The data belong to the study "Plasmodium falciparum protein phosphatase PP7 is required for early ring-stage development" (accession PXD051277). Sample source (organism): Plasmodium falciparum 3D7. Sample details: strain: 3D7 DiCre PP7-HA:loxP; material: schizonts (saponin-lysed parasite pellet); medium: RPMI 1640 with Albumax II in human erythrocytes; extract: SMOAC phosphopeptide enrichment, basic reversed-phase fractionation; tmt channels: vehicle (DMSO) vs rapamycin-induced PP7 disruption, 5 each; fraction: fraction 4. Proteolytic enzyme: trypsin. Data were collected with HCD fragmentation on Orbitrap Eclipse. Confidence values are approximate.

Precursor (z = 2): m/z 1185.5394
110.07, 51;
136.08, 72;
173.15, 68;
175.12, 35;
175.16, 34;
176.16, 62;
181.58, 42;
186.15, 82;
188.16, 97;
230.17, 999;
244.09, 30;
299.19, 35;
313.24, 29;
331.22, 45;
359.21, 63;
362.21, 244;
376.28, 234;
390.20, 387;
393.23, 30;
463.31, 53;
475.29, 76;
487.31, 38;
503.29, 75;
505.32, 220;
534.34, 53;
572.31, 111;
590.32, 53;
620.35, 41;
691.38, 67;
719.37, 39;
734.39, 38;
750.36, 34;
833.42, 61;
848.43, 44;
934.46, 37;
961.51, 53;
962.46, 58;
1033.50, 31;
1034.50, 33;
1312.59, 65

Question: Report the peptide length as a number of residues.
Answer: Residue count: 15.

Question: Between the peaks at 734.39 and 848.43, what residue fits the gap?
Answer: With a residue mass of 114.04, asparagine (N) matches the gap of 114.04.

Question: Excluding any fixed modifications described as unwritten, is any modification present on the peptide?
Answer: Yes, as follows: a TMT 6/10/11-plex tag on the N-terminus, carbamidomethylation on C1, phosphorylation on S3 and a TMT 6/10/11-plex tag on K15.

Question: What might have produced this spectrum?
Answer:
* [TMT6plex]-C[Carbamidomethyl]IS[Phospho]FNEAYDLNNDEK[TMT6plex], probability 99%

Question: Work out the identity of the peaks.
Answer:
Y immonium: 136.08
tag ion: 230.17
int(NE): 244.09
a1: 362.21
y1: 376.28
b1: 390.20
a2: 475.29
y2-H2O: 487.31
b2: 503.29
y2: 505.32
b3-H3PO4: 572.31
y3: 620.35
b4-H3PO4: 719.37
y4: 734.39
b5-H3PO4: 833.42
y5: 848.43
y6: 961.51
b6-H3PO4: 962.46
b7-H3PO4: 1033.50
b7-H3PO4 isotope: 1034.50

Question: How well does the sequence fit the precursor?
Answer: The theoretical m/z is 1185.5399, which gives an error of -0.4 ppm.

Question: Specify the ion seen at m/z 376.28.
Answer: At m/z 376.28 the ion is y1, which denotes the last residue (K), charge 1+.

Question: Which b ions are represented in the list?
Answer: b1 and b2.